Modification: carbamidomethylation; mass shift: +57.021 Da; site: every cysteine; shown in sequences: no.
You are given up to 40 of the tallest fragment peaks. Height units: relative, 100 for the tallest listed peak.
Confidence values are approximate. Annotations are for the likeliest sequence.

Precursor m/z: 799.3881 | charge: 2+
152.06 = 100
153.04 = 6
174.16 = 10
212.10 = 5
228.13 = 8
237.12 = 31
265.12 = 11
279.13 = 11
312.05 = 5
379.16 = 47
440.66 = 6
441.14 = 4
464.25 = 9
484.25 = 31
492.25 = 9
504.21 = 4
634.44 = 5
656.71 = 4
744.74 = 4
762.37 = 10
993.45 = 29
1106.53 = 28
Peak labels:
279.13	y2 +PY
464.25	y4 +GK
762.37	y7 +PNS
993.45	y9 +AC
1106.53	y10 +I
265.12	b2 +TY
379.16	b3 +N
492.25	b4 +I
237.12	a2
212.10	internal PN
228.13	internal NI
484.25	internal PNSGK
Matches:
  TYNIIACPNSGKPY (confidence 99%)
Molecular formula: C71H108N18O22S | Calculated mass: 1596.7606 Da | Precursor error: +0.6 ppm | Share of listed intensity explained: 61% | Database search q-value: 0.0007 | Source protein: DUF4362 domain-containing protein (y62h9a.4, Q9XWT4) | Measured neutral mass: 1596.762 Da | Order not fixed by the main ion series: T1-Y2, A6-C7, P8-S10, G11-K12, P13-Y14

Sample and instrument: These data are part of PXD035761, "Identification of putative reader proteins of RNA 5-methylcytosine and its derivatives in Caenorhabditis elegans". Origin (species): Caenorhabditis elegans. Sample conditions: material: whole worm lysate, RNA bait pulldown; time: gravid adult; medium: NGM plates with E. coli HB101. Digestion protease: trypsin. The mass spectrometer used for acquisition was Q Exactive. The peak lists were processed by MaxQuant, which moves fragments of known charge to their 1+ m/z.